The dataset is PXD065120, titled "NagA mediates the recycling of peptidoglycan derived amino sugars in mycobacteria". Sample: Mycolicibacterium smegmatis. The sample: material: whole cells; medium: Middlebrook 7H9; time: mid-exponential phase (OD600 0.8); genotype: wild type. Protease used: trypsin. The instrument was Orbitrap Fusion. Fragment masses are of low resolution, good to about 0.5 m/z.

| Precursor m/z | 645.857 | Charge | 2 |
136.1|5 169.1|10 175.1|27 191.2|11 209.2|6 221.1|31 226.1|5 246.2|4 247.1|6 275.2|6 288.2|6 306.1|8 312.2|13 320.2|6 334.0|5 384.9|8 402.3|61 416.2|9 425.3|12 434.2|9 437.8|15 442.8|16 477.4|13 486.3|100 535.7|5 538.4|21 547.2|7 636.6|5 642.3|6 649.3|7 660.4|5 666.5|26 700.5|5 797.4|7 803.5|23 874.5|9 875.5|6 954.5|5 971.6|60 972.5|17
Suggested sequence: YGVPAHQLLHR
P(correct): 0.99
Modifications: none; Monoisotopic mass: 1289.6993 Da; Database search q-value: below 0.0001; Protein match: 4-hydroxy-2-oxovalerate aldolase 2 (bphI-2, A0R4S6); Position in protein: 308-318; Order not fixed by the main ion series: Y1-G2
Ions assigned: 486.3 (y8++), 402.3 (y6++), 971.6 (y8), 221.1 (b2), 175.1 (y1), 666.5 (y5), 803.5 (y6), 538.4 (y4), 972.5 (y8 iso1), 437.8 (y7++), 312.2 (y2), 425.3 (y3), 874.5 (y7), 649.3 (y5-NH3), 320.2 (b3), 875.5 (y7 iso1), 334.0 (y5++), 954.5 (y8-NH3)